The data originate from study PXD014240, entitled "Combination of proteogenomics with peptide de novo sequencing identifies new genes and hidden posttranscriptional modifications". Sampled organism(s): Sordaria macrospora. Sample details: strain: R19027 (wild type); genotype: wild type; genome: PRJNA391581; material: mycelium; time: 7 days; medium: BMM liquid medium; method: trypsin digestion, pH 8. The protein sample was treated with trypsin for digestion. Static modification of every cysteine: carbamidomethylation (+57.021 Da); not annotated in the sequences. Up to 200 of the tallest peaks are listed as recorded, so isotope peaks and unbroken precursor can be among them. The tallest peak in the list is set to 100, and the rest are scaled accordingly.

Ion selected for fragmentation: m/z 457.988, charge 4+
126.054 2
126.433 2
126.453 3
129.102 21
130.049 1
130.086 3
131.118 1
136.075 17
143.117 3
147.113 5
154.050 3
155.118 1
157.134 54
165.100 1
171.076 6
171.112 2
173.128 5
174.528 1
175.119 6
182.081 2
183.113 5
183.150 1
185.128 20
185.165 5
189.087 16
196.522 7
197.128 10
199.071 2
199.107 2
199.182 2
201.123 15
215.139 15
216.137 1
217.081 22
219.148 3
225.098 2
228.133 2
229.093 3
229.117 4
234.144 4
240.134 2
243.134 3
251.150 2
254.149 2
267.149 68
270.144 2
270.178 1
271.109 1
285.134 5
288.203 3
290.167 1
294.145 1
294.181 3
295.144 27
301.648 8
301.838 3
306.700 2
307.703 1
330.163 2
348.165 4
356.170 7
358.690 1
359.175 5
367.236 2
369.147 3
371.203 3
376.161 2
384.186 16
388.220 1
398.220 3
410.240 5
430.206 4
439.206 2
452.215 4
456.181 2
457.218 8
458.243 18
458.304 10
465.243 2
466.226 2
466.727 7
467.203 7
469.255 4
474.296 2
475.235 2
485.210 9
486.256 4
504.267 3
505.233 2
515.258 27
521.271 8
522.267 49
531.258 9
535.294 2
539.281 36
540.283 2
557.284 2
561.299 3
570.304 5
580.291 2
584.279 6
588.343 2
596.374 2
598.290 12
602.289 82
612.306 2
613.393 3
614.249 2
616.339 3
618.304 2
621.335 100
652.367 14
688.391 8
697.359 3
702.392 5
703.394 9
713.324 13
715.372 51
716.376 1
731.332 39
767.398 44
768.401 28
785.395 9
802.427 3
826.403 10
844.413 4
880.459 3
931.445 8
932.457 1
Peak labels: y1-H2O at 129.102 | y1-NH3 at 130.086 | y1 at 147.113 | y2 at 234.144 | b5-H2O(2+) at 270.144 | y6(2+) at 301.648 | internal LSE at 330.163 | y3 at 371.203 | b4-H2O at 410.240 | y9(2+) at 466.226 | internal KELD at 486.256 | y5 at 515.258 | b5-H2O at 539.281 | b5-H2O 13C at 540.283 | y6-H2O at 584.279 | y6 at 602.289 | b6-H2O at 652.367 | y7-H2O at 697.359 | y7 at 715.372 | y7 13C at 716.376 | b7-H2O at 767.398 | b7-H2O 13C at 768.401 | b7 at 785.395 | y8-H2O at 826.403 | y8 at 844.413 | y9 at 931.445
Putative peptide: EGLKELDLSELSGSHSK (confident)
PTMs: none
Calculated mass: 1827.9214 Da
Backbone bonds with an ion: 9 of 16
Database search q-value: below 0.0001
Source protein: Transport protein USO1 (SMACR_09359, A0A8S8ZFR5)
Location: 885-901
Residues whose order the peaks leave open: E1-D7, G13-S14